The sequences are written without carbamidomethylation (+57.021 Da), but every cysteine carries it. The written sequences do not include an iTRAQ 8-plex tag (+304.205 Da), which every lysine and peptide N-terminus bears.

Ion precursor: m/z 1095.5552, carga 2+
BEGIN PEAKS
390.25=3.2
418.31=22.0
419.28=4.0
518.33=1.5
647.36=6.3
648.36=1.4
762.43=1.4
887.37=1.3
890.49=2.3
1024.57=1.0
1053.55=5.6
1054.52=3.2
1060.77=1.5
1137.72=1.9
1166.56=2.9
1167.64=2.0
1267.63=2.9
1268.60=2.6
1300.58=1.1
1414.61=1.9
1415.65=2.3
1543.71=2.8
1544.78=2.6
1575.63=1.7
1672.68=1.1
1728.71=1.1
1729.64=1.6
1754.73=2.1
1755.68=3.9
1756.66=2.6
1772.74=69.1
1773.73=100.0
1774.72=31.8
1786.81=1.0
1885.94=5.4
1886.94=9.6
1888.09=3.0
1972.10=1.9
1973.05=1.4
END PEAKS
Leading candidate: IPTCFTLYQDEITER
Match probability: 0.99
Lower-ranked matches: -
Formula: C90[13C]7H152N23[15N]O31S; Intensity explained: 51%; Cleavages seen: 9 of 14; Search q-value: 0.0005; Order not shown by the fragments: P2-F5, I12-T13, E14-R15
Explained peaks: y(4)+ = 518.33 | y(5)+ = 647.36 | y(6)+ = 762.43 | y(7)+ = 890.49 | y(8)+ = 1053.55 | y(9)+ = 1166.56 | y(10)+ = 1267.63 | y(14)+ = 1772.74 | b(1)+ = 418.31 | b(6)+ = 1024.57 | b(7)+ = 1137.72 | b(10)+ = 1543.71 | b(13)+ = 1886.94 | y(14)-H2O+ = 1754.73 | y(14)-NH3+ = 1755.68 | a(1)+ = 390.25 | b(1)+ isotope = 419.28 | y(5)+ isotope = 648.36 | y(8)+ isotope = 1054.52 | y(9)+ isotope = 1167.64 | y(10)+ isotope = 1268.60 | b(10)+ isotope = 1544.78 | y(14)-NH3+ isotope = 1756.66 | b(13)+ isotope = 1888.09

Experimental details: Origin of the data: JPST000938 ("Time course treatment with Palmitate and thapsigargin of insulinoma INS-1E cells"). Derived from Rattus rattus. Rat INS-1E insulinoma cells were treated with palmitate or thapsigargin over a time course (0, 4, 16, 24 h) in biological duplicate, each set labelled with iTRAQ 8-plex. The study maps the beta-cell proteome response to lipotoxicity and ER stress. Digestion protease: trypsin. Spectra were recorded on LTQ Orbitrap Velos using CID fragmentation. Expect fragment mass errors of up to 0.5 m/z.